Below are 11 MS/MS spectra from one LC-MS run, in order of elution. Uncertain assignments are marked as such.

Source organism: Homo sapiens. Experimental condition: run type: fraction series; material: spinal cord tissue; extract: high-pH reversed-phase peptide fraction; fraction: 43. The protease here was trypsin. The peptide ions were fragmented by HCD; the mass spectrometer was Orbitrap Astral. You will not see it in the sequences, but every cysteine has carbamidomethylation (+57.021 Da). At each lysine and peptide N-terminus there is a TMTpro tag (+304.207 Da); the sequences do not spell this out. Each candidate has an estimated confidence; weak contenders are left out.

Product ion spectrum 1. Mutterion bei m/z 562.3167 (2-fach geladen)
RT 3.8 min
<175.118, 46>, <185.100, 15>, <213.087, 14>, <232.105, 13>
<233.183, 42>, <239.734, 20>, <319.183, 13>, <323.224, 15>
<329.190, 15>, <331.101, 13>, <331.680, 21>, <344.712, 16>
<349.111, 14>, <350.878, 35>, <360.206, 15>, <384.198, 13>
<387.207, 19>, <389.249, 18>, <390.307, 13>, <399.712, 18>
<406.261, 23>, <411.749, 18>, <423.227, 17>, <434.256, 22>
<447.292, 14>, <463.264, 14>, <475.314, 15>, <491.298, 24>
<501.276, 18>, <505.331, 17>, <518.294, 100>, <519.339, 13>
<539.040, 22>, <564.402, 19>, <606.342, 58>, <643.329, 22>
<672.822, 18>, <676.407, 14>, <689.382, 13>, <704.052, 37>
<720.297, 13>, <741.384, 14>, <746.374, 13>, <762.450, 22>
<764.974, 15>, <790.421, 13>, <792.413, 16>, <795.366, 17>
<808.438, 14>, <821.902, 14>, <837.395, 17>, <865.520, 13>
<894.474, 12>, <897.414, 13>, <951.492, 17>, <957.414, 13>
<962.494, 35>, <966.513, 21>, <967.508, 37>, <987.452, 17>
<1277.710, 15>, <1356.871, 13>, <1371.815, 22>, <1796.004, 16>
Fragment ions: none made
Top hit: no reliable match

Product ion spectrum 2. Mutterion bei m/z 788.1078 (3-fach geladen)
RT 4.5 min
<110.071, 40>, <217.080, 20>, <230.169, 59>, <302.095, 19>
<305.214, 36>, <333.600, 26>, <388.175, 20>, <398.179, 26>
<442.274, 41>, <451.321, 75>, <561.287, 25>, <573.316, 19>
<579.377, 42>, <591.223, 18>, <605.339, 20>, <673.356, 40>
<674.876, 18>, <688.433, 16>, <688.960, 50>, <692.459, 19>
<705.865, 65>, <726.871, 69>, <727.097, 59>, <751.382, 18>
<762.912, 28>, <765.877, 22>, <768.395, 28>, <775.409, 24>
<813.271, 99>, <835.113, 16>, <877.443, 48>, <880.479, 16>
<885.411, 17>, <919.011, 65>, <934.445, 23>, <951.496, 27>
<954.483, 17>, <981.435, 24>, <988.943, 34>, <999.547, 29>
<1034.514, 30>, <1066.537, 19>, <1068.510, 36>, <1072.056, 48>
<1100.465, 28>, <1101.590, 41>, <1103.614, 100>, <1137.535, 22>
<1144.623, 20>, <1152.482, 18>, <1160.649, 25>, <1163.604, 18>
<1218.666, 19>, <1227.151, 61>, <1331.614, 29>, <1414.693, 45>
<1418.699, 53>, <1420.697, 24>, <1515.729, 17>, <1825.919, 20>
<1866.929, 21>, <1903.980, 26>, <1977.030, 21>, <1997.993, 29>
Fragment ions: none made
Top hit: not identified

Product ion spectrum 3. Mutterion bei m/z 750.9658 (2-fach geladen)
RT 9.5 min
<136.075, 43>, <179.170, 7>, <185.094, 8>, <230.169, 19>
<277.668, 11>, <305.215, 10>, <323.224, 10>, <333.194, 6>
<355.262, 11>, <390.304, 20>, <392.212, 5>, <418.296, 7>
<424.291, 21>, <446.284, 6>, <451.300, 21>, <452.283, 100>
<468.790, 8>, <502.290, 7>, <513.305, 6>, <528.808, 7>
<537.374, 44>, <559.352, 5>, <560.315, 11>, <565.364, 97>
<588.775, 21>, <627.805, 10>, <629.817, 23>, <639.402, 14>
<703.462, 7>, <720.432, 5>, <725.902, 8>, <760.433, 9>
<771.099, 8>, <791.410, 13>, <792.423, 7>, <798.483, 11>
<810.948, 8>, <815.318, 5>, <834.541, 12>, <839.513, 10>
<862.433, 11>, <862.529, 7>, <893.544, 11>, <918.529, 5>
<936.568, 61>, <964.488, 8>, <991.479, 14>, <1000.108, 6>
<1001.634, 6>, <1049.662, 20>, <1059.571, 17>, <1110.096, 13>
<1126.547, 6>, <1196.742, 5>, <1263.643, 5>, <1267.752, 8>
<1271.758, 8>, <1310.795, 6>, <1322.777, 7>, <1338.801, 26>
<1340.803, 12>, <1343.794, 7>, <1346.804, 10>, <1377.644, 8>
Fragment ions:
int. PS: 185.094
cleaved tag: 305.215
a1: 424.291
b1: 452.283
y6^2+: 468.790
a2: 537.374
b2: 565.364
y3: 639.402
a5: 834.541
y5: 839.513
b5: 862.529
y6: 936.568
y7: 1049.662
Top hit: FLPSISTK (prob. 0.40); alternatively none of these (prob. 0.60)

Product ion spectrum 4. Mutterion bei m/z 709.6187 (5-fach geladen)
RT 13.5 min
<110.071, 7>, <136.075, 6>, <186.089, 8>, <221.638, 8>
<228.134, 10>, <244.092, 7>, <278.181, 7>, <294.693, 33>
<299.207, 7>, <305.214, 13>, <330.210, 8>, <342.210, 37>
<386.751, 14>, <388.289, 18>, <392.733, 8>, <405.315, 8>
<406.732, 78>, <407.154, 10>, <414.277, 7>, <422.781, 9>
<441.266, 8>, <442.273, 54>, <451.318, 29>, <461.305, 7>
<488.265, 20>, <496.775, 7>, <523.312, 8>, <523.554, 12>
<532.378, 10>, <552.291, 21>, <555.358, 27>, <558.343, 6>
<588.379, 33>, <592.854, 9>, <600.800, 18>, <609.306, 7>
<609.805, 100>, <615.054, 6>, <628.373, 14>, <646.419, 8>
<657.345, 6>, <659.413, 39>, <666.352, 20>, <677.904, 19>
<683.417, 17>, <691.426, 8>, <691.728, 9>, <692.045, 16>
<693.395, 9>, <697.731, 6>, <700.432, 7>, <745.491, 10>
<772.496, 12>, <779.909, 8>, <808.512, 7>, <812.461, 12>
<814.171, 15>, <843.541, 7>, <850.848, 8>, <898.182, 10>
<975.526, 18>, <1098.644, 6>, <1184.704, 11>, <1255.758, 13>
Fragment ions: none made
Top hit: unidentified

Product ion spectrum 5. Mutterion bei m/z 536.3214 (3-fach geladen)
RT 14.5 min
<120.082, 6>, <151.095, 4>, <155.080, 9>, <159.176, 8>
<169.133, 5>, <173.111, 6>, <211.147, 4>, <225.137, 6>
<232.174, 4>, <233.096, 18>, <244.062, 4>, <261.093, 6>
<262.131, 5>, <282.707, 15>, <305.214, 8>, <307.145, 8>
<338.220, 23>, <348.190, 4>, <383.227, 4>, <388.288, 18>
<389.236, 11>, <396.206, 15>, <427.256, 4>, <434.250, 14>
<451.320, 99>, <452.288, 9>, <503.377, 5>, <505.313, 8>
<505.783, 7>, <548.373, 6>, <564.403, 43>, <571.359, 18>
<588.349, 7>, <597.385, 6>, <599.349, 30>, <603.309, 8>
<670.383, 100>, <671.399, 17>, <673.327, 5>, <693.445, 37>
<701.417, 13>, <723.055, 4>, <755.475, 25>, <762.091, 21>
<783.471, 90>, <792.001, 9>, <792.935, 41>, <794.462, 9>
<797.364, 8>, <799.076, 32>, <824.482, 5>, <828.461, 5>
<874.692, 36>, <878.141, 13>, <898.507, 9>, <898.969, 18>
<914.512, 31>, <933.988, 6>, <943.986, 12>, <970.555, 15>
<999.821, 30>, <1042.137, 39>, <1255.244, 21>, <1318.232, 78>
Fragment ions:
imm. F: 120.082
y2^2+: 282.707
cleaved tag: 305.214
y3-H2O^2+: 338.220
y1: 451.320
b1: 452.288
y2: 564.403
a2: 571.359
b2: 599.349
b3: 670.383
y3: 693.445
a4: 755.475
b4: 783.471
y4: 824.482
b5: 914.512
Top hit: FFALMEIK (prob. 0.95)
Molecular formula: C65[13C]14H125N11[15N]4O17S | Organism: Homo sapiens

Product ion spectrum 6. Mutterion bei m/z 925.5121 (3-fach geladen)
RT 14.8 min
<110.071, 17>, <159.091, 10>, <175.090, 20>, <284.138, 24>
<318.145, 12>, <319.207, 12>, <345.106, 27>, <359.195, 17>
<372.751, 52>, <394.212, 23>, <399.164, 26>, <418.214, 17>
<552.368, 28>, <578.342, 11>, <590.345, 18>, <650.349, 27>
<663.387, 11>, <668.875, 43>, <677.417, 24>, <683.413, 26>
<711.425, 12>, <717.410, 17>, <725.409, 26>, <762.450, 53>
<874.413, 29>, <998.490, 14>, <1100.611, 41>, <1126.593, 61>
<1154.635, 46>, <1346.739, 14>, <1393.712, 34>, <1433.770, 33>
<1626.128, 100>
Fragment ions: none made
Top hit: none found

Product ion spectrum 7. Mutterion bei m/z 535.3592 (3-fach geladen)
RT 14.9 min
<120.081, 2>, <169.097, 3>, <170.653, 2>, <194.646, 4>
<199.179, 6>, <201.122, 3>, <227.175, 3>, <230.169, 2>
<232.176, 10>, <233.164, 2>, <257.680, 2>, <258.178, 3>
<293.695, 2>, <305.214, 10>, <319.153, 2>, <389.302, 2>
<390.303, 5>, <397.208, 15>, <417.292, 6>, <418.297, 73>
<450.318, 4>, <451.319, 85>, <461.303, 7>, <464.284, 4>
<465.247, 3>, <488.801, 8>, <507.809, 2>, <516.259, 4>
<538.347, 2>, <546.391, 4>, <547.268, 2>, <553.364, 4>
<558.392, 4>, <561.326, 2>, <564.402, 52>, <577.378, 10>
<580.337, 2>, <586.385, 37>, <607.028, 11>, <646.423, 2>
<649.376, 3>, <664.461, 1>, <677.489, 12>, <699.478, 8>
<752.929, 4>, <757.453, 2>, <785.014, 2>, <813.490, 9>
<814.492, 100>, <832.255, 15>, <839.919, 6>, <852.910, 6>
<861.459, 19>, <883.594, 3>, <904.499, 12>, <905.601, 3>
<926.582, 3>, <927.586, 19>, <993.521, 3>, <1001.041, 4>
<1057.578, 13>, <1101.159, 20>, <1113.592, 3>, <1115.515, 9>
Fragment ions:
int. PA: 169.097
int. LL-CO: 199.179
int. LL: 227.175
cleaved tag: 305.214
a1: 390.303
int. PALD: 397.208
b1: 418.297
y1: 451.319
y2-H2O: 546.391
a3: 558.392
y2: 564.402
b3: 586.385
y3: 677.489
b4: 699.478
b5: 814.492
y5: 905.601
b6: 927.586
Top hit: IPALDLLIK (prob. 0.95)
Molecular formula: C64[13C]14H136N12[15N]4O18 | Organism: Homo sapiens

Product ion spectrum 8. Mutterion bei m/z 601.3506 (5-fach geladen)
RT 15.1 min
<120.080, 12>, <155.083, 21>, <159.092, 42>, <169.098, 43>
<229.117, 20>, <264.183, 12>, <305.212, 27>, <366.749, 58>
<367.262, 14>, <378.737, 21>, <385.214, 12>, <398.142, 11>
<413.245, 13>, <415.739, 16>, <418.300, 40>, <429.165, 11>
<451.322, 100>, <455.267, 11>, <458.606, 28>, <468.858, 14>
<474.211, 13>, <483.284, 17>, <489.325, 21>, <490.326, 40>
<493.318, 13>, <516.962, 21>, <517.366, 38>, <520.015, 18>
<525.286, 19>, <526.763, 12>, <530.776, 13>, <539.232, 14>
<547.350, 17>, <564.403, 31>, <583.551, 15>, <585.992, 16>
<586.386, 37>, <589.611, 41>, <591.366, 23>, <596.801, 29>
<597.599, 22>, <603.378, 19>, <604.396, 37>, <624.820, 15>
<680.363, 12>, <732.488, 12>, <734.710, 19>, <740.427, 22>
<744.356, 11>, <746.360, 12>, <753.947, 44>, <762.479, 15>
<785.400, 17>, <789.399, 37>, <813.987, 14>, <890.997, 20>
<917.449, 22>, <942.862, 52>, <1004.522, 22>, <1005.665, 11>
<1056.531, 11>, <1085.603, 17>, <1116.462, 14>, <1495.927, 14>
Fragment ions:
imm. W: 159.092
cleaved tag: 305.212
y4^2+: 366.749
b1: 418.300
y1: 451.322
b2: 517.366
y2: 564.403
b3-H2O: 586.386
b3: 604.396
y4: 732.488
Top hit: IVSWSQVGVEPSIM(+15.99)GIGPIPAIK (prob. 0.90)
Molecular formula: C126[13C]14H230N28[15N]4O37S | Organism: Homo sapiens

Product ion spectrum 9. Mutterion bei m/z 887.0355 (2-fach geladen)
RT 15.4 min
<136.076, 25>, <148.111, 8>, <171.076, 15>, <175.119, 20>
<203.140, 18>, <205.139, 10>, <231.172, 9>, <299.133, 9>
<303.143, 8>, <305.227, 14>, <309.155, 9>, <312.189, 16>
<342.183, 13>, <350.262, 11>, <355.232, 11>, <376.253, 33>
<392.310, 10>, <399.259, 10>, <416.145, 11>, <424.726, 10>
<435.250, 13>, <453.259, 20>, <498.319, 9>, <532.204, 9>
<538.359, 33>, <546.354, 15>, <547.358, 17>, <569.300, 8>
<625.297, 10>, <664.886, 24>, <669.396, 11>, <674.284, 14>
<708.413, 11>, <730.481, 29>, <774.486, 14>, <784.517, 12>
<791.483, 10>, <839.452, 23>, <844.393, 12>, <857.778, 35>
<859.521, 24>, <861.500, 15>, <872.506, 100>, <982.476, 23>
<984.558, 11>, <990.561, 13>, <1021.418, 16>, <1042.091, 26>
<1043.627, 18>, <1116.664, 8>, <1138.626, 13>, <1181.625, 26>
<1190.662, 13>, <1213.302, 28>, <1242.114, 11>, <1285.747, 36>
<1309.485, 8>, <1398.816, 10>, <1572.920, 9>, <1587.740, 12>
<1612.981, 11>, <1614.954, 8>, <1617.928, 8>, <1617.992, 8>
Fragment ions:
y1: 175.119
b1: 376.253
b4: 730.481
b5: 859.521
b6: 990.561
Top hit: ALLQEMPLTALLR (prob. 0.65); alternatively none of these (prob. 0.35)

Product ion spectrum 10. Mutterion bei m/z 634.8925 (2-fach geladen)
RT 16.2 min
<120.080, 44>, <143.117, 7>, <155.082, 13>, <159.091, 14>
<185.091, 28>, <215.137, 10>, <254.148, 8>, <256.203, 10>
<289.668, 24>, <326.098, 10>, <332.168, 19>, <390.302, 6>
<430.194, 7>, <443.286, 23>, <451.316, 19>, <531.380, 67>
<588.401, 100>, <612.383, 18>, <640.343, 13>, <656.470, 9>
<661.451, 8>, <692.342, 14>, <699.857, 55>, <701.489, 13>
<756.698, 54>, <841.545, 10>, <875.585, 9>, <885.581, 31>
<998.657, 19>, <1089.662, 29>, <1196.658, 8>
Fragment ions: none made
Top hit: unassigned

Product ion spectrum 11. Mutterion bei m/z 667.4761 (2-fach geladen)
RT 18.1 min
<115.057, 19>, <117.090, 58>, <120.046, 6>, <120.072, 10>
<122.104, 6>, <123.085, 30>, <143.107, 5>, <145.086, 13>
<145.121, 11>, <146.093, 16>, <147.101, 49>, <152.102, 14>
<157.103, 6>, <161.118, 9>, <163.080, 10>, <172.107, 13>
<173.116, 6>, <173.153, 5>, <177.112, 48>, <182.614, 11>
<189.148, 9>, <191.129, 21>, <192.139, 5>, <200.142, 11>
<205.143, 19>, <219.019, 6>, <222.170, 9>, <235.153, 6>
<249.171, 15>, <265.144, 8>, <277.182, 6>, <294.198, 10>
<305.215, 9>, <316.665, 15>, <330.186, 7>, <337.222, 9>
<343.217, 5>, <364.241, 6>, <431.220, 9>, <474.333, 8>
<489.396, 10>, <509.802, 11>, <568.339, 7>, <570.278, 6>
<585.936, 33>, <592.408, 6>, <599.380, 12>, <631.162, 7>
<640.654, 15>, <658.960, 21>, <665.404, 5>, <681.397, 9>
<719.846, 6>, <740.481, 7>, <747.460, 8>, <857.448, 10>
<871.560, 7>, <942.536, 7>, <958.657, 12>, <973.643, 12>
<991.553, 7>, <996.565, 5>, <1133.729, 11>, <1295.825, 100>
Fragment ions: none made
Top hit: no confident match